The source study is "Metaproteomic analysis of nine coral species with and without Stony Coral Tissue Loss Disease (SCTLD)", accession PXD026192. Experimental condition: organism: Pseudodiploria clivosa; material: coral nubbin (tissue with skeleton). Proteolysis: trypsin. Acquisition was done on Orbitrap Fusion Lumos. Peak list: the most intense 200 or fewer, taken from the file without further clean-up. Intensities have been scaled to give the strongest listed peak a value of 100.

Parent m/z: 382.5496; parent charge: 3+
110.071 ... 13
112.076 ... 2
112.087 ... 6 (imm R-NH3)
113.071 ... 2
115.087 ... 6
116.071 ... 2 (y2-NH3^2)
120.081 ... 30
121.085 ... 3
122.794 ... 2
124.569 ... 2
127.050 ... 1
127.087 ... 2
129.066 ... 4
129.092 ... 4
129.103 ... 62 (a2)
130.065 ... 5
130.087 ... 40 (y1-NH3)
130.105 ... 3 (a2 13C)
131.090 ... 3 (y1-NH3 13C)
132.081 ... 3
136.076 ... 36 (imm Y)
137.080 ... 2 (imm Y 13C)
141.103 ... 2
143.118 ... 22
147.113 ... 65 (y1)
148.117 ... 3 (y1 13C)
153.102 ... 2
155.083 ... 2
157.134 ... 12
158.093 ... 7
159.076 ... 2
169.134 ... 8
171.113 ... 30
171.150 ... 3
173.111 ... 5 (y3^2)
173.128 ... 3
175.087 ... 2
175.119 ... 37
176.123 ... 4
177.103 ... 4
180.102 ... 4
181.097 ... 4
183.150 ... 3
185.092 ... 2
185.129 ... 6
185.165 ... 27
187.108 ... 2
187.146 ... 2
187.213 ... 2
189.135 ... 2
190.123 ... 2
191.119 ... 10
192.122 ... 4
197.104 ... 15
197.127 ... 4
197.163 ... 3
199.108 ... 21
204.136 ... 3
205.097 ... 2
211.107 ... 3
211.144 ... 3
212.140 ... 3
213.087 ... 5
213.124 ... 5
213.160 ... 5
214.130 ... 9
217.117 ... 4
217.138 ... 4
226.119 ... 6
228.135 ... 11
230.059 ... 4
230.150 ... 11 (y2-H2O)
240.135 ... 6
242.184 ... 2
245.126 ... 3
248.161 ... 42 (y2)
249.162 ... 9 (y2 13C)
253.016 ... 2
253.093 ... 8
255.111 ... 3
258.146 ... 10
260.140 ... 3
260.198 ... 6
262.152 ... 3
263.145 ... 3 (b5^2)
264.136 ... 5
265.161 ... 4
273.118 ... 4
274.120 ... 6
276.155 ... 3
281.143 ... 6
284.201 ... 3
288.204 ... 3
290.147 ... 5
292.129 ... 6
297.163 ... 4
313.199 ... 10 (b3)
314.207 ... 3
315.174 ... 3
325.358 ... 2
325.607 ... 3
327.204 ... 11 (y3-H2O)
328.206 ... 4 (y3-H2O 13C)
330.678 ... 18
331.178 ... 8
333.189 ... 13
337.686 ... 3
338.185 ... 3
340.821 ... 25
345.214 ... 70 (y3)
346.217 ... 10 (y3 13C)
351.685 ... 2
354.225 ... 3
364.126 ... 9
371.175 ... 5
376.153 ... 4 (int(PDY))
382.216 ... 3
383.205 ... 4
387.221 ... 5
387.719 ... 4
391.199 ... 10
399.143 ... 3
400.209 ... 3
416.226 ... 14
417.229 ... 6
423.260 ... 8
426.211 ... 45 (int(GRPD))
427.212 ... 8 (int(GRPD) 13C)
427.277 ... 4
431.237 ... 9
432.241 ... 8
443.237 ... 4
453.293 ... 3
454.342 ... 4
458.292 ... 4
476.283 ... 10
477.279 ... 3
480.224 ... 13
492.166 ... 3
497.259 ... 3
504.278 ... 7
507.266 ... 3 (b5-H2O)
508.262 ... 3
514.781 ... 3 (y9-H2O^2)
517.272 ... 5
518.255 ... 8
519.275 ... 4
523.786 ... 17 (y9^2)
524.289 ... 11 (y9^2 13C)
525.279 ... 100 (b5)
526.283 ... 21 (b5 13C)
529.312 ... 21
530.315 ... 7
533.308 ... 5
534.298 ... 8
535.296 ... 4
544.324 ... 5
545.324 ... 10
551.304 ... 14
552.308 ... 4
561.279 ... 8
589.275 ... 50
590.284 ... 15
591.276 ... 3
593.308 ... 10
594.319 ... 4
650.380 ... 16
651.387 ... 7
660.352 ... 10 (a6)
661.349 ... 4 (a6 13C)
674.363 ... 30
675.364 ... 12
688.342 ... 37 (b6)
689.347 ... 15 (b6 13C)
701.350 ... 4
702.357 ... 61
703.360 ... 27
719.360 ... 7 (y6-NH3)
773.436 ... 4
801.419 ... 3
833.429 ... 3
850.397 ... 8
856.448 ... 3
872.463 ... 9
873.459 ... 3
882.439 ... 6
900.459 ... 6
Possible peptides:
* VGRPDYLPTK | 99%
Calculated monoisotopic mass: 1144.6241 Da
Mass error: +2.5 ppm
Explained intensity: 38%
Bond coverage: 7 of 9
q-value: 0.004
Observed mass: 1144.627 Da